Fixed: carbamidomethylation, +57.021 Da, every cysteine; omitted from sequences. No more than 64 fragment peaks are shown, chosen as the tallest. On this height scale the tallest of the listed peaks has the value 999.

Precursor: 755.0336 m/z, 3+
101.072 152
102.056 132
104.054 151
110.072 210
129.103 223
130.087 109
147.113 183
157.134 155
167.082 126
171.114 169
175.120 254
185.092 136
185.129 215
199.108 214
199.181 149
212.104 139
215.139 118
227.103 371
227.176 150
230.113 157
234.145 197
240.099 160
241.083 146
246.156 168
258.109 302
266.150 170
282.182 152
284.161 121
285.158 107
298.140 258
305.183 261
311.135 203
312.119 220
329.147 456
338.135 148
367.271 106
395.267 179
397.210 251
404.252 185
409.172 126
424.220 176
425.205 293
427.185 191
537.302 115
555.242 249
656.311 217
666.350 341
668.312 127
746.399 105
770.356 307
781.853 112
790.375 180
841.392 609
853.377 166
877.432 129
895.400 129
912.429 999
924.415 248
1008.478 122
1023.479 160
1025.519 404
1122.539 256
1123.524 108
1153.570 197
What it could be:
* QEALLEPEAEQIAANGSHEAR (prob. 99%)
Chemical formula: C94H151N29O36; Theoretical neutral mass: 2262.0877 Da; Precursor error: -3.8 ppm; Matched intensity: 64%; Cleavages seen: 11 of 20; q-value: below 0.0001; Organism: Neurospora crassa; Neutral mass: 2262.079 Da; Order not fixed by the main ion series: Q1-E2, L4-E6, P7-E10, G16-E19
Peak assignments: y9 at 912.429, y8 at 841.392, b3 at 329.147, y10 at 1025.519, int. EP at 227.103, b6-18 at 666.350, y7 at 770.356, b2 at 258.109, b4-17 at 425.205, int. PEA at 298.140, y1 at 175.120, int. PEAEQ at 555.242, b3-17 at 312.119, y6 at 656.311, int. AL at 185.129, int. EP-28 at 199.108, imm(H) at 110.072, b3-18 at 311.135, y11 at 1153.570, int. EPEA at 427.185, y15(2+) at 790.375, b4-18 at 424.220, y2 at 246.156, b2-18 at 240.099, a2 at 230.113, int. AL-28 at 157.134, a1 at 101.072, int. LL at 227.176, int. LL-28 at 199.181, b2-17 at 241.083, imm(E) at 102.056, y9-17 at 895.400, y10-17 at 1008.478, b5-18 at 537.302

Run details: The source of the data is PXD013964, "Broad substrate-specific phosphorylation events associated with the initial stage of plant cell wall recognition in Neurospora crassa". Sample species: Neurospora crassa. Digestion was done with trypsin. Acquisition instrument: Q Exactive.